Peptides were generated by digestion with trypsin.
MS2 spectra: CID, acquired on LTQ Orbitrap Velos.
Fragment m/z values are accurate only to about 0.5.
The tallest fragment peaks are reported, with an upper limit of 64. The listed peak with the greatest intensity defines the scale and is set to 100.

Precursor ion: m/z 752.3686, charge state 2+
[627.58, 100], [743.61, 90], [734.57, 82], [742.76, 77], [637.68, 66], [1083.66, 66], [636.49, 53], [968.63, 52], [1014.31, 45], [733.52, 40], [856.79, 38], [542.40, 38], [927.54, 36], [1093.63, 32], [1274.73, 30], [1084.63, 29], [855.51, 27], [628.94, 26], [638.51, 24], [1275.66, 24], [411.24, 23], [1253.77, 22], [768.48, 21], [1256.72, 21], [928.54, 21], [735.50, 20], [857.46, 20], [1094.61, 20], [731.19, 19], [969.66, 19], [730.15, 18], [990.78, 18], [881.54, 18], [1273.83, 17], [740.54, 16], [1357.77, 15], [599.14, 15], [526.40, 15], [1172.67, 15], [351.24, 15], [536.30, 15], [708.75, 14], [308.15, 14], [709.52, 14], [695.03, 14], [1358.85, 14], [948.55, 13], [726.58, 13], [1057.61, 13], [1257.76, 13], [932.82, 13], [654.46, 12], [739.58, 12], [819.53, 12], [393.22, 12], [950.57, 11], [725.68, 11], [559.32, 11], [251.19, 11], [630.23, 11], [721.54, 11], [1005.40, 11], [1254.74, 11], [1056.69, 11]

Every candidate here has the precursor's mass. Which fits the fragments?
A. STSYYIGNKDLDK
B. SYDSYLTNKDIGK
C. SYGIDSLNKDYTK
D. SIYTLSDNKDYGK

Option: C; peptide: SYGIDSLNKDYTK.

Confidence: almost certain, 99%
Labelled peaks: 627.58 (y11^2), 743.61 (prec-H2O^2), 1083.66 (y9), 636.49 (y5-H2O), 968.63 (y8), 542.40 (y9^2), 1093.63 (b10), 1084.63 (y9 M+1), 628.94 (b11^2), 411.24 (y3), 1253.77 (y11), 768.48 (y6), 1256.72 (b11), 1094.61 (b10 M+1), 969.66 (y8 M+1), 881.54 (y7), 1357.77 (b12), 599.14 (y10^2), 526.40 (y4), 536.30 (b5), 308.15 (b3), 1358.85 (b12 M+1), 1257.76 (b11 M+1), 654.46 (y5), 950.57 (y8-H2O or a9), 251.19 (b2), 1254.74 (y11 M+1)